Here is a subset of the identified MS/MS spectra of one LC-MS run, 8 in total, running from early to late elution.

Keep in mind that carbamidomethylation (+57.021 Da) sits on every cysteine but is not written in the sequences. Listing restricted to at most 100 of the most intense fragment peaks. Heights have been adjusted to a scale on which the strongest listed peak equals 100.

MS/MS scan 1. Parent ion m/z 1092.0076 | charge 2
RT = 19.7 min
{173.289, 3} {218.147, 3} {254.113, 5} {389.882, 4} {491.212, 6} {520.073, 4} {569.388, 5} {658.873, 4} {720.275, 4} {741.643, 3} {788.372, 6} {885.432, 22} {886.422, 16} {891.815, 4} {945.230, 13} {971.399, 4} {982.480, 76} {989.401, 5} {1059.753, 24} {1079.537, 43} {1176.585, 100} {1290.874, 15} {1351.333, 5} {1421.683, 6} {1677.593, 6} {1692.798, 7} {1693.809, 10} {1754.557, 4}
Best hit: SSTQSPSSSSAPPPPPASGEEAK
Confidence in the match: probable, 90%
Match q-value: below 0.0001 | Source protein: Uncharacterized protein (PTTT1_LOCUS14622, A0A8J9X2I6)
Peak assignments: 218.147 is y2, 788.372 is y8, 885.432 is y9, 982.480 is y10, 1079.537 is y11, 1176.585 is y12, 1421.683 is y15, 1692.798 is y18, 491.212 is b5, 989.401 is b11-H2O, 1693.809 is y18 isotope

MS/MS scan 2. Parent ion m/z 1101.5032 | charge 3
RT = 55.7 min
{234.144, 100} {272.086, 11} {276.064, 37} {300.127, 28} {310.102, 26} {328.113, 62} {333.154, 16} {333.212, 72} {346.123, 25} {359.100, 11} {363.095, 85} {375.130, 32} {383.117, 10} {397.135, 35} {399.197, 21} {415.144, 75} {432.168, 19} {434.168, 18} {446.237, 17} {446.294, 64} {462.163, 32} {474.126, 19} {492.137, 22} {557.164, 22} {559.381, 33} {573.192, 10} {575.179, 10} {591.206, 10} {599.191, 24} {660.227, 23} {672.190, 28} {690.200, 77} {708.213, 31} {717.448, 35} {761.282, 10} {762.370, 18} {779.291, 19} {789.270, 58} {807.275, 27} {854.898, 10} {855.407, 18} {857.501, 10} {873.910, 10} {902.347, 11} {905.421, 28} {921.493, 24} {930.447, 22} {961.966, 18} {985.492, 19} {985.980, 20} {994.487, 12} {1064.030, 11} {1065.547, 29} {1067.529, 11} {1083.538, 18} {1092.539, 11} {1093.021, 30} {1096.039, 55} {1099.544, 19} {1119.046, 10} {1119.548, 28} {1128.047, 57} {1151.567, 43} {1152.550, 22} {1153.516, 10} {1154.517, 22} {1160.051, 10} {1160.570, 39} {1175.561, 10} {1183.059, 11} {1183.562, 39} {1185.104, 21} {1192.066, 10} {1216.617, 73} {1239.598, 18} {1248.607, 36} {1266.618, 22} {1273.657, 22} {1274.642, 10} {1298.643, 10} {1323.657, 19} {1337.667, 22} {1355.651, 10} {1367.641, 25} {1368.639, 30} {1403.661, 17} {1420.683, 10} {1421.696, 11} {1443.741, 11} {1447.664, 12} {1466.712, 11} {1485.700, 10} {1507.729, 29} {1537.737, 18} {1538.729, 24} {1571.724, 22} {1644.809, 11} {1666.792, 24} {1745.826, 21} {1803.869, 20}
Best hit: ESESCDVLQGFQLTHSM[+15.9949]GGGTGSGM[+15.9949]GTLLVSK
Confidence in the match: secure, 99%
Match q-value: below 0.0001
Peak assignments: 234.144 is y2, 333.212 is y3, 446.294 is y4, 559.381 is y5, 717.448 is y7, 921.493 is y9, 1065.547 is y11, 1337.667 is y15, 1571.724 is y17, 854.898 is y18^2+, 905.421 is y19^2+, 961.966 is y20^2+, 1128.047 is y23^2+, 1192.066 is y24^2+, 1248.607 is y25^2+, 1355.651 is y27^2+, 346.123 is b3, 708.213 is b6, 807.275 is b7, 857.501 is y9-CH4SO, 1507.729 is y17-CH4SO, 1096.039 is y23-CH4SO^2+, 1119.046 is y23-H2O^2+, 1183.059 is y24-H2O^2+, 1183.562 is y24-NH3^2+, 1216.617 is y25-CH4SO^2+, 1239.598 is y25-H2O^2+, 1323.657 is y27-CH4SO^2+, 328.113 is b3-H2O, 415.144 is b4-H2O, 575.179 is b5-H2O, 690.200 is b6-H2O, 789.270 is b7-H2O, 902.347 is b8-H2O, 276.064 is internal CD, 333.154 is internal QGF, 363.095 is internal SCD, 375.130 is internal CDV, 446.237 is internal LQGF, 462.163 is internal SCDV, 492.137 is internal ESCD, 855.407 is y18^2+ isotope

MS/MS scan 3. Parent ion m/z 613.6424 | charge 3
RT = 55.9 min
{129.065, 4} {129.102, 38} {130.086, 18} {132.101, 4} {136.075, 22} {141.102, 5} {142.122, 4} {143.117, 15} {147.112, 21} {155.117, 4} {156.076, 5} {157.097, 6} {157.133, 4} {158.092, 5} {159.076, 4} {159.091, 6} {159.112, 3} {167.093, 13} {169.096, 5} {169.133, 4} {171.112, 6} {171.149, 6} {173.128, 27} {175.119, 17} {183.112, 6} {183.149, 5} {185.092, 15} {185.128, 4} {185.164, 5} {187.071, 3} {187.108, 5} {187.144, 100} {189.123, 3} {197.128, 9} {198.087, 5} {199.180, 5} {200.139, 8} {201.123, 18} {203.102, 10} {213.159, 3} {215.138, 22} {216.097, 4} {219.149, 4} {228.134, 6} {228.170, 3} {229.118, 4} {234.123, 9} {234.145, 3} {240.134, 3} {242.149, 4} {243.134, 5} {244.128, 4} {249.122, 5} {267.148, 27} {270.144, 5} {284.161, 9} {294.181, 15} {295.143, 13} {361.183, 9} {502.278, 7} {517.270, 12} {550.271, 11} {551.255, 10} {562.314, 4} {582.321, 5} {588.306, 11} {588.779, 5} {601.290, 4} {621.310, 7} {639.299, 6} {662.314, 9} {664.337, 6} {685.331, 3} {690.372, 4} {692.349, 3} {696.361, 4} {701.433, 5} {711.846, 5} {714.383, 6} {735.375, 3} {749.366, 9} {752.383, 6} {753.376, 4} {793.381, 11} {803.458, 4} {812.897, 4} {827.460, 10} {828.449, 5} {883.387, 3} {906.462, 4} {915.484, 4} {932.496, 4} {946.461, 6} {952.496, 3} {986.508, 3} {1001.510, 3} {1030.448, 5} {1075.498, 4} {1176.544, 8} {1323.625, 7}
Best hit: SISISVAGGGGGFGAAGGFGGR
Confidence in the match: probable, 85%
Runners-up: other [outside chance, 15%]
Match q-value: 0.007 | Source protein: Keratin, type II cytoskeletal 2 epidermal (KRT2, P35908)
Peak assignments: 175.119 is y1, 550.271 is y6, 621.310 is y7, 692.349 is y8, 749.366 is y9, 201.123 is b2, 158.092 is y1-NH3, 183.112 is b2-H2O, 270.144 is b3-H2O, 173.128 is a2

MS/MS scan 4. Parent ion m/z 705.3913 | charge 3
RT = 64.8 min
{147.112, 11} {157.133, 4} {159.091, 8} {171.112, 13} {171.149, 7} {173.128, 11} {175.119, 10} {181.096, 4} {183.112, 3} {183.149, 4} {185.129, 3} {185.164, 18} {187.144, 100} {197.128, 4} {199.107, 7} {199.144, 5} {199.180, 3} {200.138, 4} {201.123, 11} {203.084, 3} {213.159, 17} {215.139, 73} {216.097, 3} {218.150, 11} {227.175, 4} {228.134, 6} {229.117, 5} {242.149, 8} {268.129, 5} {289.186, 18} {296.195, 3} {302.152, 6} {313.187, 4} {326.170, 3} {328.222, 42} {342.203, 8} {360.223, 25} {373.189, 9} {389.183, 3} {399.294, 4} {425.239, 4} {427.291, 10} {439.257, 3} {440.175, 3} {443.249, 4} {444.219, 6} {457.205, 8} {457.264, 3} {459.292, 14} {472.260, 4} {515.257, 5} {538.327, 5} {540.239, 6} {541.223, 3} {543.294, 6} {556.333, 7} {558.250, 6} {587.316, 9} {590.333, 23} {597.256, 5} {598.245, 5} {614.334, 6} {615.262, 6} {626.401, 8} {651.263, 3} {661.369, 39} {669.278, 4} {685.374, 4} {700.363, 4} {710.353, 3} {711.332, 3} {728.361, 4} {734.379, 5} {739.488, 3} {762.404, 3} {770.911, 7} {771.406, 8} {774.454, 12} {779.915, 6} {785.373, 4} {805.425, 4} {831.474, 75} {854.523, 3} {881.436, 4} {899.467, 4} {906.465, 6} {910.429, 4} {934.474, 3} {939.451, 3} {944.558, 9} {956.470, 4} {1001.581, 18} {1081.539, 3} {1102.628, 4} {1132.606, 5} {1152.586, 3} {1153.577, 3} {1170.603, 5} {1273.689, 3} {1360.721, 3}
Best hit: TILVEPTSGNTGIGLAMVAAAK
Confidence in the match: secure, 99%
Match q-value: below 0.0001 | Source protein: Tryptophan synthase beta chain-like PALP domain-containing protein (PTTT1_LOCUS30265, A0A8J9T8I4)
Peak assignments: 147.112 is y1, 218.150 is y2, 289.186 is y3, 360.223 is y4, 459.292 is y5, 590.333 is y6, 661.369 is y7, 774.454 is y8, 831.474 is y9, 944.558 is y10, 1001.581 is y11, 1102.628 is y12, 1273.689 is y14, 1360.721 is y15, 779.915 is y17^2+, 215.139 is b2, 328.222 is b3, 427.291 is b4, 556.333 is b5, 1170.603 is b12, 200.138 is y2-H2O, 201.123 is y2-NH3, 770.911 is y17-H2O^2+, 771.406 is y17-NH3^2+, 197.128 is b2-H2O, 538.327 is b5-H2O, 1152.586 is b12-H2O, 1153.577 is b12-NH3, 187.144 is a2, 399.294 is a4, 157.133 is internal LA-CO, 171.112 is internal GI, 181.096 is internal PT-H2O, 185.129 is internal LA, 185.164 is internal LV-CO, 199.107 is internal PT, 199.180 is internal IL-CO, 203.084 is internal AM, 213.159 is internal LV, 216.097 is internal NT, 227.175 is internal IL, 228.134 is internal GIG, 229.117 is internal VE, 242.149 is internal GLA, 302.152 is internal AMV, 313.187 is internal VAAA, 326.170 is internal VEP, 342.203 is internal LVE, 373.189 is internal GLAM, 439.257 is internal LVEP, 457.205 is internal PTSGN, 558.250 is internal PTSGNT

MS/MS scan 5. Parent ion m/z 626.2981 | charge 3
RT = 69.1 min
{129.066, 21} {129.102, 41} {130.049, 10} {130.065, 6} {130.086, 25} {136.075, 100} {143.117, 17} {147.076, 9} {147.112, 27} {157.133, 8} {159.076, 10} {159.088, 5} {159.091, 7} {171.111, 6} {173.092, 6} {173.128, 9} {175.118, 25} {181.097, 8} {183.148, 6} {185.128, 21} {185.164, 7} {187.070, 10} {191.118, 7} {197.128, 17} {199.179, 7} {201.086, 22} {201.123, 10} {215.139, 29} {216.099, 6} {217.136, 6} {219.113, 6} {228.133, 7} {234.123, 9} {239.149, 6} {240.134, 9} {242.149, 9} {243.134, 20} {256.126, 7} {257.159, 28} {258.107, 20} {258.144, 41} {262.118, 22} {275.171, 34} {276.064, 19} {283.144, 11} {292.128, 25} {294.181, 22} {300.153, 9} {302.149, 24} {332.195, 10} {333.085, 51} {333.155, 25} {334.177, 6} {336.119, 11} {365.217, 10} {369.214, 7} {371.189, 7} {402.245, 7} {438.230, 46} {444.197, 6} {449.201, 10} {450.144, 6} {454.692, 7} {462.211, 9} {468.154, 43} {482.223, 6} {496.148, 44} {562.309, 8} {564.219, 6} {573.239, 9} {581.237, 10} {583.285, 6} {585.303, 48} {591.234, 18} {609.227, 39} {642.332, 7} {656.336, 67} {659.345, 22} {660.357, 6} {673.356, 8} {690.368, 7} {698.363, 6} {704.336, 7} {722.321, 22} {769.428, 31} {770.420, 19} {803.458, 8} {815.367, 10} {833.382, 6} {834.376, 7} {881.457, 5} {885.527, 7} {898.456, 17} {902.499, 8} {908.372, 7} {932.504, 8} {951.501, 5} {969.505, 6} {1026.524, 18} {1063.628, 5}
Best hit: CDGYILEGAELAFYQK
Confidence in the match: secure, 99%
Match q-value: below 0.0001 | Source protein: 40S ribosomal protein S8 (PTTT1_LOCUS1845, A0A8J9SD94)
Peak assignments: 147.112 is y1, 275.171 is y2, 438.230 is y3, 585.303 is y4, 656.336 is y5, 769.428 is y6, 898.456 is y7, 969.505 is y8, 1026.524 is y9, 276.064 is b2, 333.085 is b3, 496.148 is b4, 609.227 is b5, 722.321 is b6, 908.372 is b8, 129.102 is y1-H2O, 130.086 is y1-NH3, 257.159 is y2-H2O, 258.144 is y2-NH3, 951.501 is y8-H2O, 468.154 is a4, 581.237 is a5, 129.066 is internal GA, 157.133 is internal LA-CO, 159.076 is internal EG-CO, 173.092 is internal AE-CO, 185.128 is internal LA, 187.070 is internal EG, 191.118 is internal AF-CO, 201.086 is internal AE, 215.139 is internal LE-CO, 219.113 is internal AF, 243.134 is internal LE, 258.107 is internal EGA, 292.128 is internal YQ, 300.153 is internal LEG, 332.195 is internal LAF, 334.177 is internal GYI, 336.119 is internal DGY, 371.189 is internal LEGA, 449.201 is internal DGYI, 136.075 is imm Y

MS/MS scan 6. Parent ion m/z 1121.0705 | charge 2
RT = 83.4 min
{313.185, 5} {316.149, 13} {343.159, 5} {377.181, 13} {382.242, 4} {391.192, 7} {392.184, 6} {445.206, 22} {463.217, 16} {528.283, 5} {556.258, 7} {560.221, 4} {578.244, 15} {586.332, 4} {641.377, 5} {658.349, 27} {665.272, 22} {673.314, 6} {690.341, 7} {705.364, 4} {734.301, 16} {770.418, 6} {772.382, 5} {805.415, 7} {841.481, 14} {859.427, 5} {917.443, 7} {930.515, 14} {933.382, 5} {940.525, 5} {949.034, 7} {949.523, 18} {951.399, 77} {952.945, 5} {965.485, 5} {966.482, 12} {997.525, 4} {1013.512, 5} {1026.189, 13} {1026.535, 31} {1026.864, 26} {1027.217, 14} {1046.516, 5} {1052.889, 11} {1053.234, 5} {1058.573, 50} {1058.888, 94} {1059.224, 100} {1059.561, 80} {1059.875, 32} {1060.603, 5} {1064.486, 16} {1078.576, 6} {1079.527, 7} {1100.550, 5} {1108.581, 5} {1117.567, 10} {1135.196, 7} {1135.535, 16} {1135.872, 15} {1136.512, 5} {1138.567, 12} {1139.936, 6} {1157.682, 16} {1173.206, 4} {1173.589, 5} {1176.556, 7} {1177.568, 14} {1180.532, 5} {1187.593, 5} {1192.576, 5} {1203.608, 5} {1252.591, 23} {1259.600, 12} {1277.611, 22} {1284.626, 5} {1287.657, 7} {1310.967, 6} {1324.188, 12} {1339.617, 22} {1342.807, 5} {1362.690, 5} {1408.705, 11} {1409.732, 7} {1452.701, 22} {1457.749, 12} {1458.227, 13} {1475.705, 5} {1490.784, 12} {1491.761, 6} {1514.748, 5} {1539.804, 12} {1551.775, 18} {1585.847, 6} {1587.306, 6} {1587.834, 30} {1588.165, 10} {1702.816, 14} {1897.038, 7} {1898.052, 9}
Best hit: DLYANIVLSGGTTMFPGISER
Confidence in the match: secure, 99%
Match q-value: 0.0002
Peak assignments: 391.192 is y3, 658.349 is y6, 805.415 is y7, 1252.591 is y12, 1339.617 is y13, 1452.701 is y14, 1551.775 is y15, 463.217 is b4, 690.341 is b6, 1177.568 is y11-H2O, 445.206 is b4-H2O, 673.314 is b6-NH3, 772.382 is b7-NH3, 1187.593 is b12-NH3, 1287.657 is b13-H2O

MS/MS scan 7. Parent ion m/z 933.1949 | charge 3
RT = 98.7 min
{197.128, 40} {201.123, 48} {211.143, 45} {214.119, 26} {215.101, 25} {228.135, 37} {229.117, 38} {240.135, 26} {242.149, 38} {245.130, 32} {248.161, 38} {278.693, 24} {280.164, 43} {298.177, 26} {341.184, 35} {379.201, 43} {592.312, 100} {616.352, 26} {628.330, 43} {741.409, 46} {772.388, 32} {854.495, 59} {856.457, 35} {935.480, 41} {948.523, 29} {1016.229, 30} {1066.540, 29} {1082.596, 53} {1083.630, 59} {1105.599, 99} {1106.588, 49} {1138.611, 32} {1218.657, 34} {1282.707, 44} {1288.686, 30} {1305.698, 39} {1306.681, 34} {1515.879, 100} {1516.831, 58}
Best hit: GDVKDILLLDVTPLSLGIETLGGVMTK
Confidence in the match: probable, 90%
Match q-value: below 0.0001 | Source protein: Molecular chaperone DnaK (PTTT1_LOCUS3338, A0A8J9T522)
Peak assignments: 248.161 is y2, 379.201 is y3, 592.312 is y6, 935.480 is y9, 1105.599 is y11, 1218.657 is y12, 1305.698 is y13, 628.330 is b6, 741.409 is b7, 854.495 is b8, 1082.596 is b10, 1282.707 is b12, 1288.686 is y13-NH3, 201.123 is internal VT, 211.143 is internal PL, 214.119 is internal GGV, 215.101 is internal DV, 228.135 is internal LGG, 229.117 is internal DI, 280.164 is internal VTP-H2O, 298.177 is internal VTP

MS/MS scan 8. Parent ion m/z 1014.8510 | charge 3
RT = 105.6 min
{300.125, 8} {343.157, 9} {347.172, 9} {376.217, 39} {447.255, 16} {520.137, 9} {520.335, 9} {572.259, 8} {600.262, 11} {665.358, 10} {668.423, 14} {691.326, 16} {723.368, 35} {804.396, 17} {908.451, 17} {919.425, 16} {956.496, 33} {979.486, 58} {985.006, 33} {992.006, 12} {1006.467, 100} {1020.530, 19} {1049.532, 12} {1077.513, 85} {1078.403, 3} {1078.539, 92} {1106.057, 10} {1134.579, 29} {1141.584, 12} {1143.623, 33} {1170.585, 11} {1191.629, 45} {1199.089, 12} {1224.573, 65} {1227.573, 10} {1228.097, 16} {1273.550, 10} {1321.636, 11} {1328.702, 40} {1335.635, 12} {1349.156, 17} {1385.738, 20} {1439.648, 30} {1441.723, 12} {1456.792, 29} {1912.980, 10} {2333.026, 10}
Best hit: LKLELAQFAELEAFSQFASDLDEATQK
Confidence in the match: probable, 90%
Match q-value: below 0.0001 | Source protein: ATP synthase subunit alpha, chloroplastic (atpA, A0T0F1)
Peak assignments: 376.217 is y3, 447.255 is y4, 691.326 is y6, 804.396 is y7, 919.425 is y8, 1006.467 is y9, 1077.513 is y10, 1224.573 is y11, 1439.648 is y13, 668.423 is b6, 1143.623 is b10, 1385.738 is b12, 1456.792 is b13, 1335.635 is y24-H2O^2+

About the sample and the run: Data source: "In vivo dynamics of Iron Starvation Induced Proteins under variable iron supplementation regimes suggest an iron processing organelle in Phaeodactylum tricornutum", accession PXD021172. The sample analysed here came from Phaeodactylum tricornutum. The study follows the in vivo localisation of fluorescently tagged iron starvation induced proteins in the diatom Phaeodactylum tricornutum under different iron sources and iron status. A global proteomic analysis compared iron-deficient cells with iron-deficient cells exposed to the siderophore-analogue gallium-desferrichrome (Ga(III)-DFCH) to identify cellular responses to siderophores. Sample details: material: cells. The protein sample was treated with trypsin for digestion. Data were collected on Q Exactive Plus.